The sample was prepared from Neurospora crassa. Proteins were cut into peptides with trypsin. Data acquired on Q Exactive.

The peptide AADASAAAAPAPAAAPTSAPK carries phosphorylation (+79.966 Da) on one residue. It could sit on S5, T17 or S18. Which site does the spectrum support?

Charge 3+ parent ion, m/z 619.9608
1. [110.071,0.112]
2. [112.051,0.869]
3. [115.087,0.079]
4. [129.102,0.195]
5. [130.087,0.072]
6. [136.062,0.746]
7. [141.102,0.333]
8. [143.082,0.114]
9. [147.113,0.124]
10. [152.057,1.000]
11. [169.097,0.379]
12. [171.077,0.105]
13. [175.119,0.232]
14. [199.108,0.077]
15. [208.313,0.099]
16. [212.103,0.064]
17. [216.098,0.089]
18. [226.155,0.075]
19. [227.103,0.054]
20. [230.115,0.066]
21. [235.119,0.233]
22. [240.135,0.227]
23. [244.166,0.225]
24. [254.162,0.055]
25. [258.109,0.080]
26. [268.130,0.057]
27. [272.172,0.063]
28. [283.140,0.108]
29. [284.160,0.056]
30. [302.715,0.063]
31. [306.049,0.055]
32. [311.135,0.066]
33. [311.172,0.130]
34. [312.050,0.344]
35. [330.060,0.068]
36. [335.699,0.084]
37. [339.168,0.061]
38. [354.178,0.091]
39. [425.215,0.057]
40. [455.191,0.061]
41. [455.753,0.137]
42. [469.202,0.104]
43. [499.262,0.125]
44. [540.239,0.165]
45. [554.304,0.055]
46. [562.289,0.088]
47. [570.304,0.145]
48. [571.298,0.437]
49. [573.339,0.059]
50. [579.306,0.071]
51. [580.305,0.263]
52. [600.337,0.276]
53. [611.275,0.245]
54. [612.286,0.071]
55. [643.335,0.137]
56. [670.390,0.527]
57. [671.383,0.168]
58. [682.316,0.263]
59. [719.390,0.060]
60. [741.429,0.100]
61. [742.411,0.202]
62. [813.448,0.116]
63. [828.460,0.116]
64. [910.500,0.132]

The modified site is S5, giving AADAS(+79.97)AAAAPAPAAAPTSAPK. Ion(s) y10++ at 455.753, y6 at 600.337 and y8 at 742.411: match for S5, no match for T17. With the modification on S5 there is a fit to y10++ at 455.753, y6 at 600.337 and y8 at 742.411; with it on S18 there is not.

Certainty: 0.99
Matched peaks: 147.11 = y1; 244.17 = y2; 600.34 = y6; 742.41 = y8; 813.45 = y9; 910.50 = y10; 455.75 = y10++; 143.08 = b2; 258.11 = b3; 129.10 = y1-H2O; 130.09 = y1-NH3; 226.16 = y2-H2O; 311.14 = b4-H2O; 469.20 = b6-H3PO4; 540.24 = b7-H3PO4; 611.28 = b8-H3PO4; 682.32 = b9-H3PO4; 115.09 = a2; 230.12 = a3; 240.14 = internal-AAP; 311.17 = internal-AAAP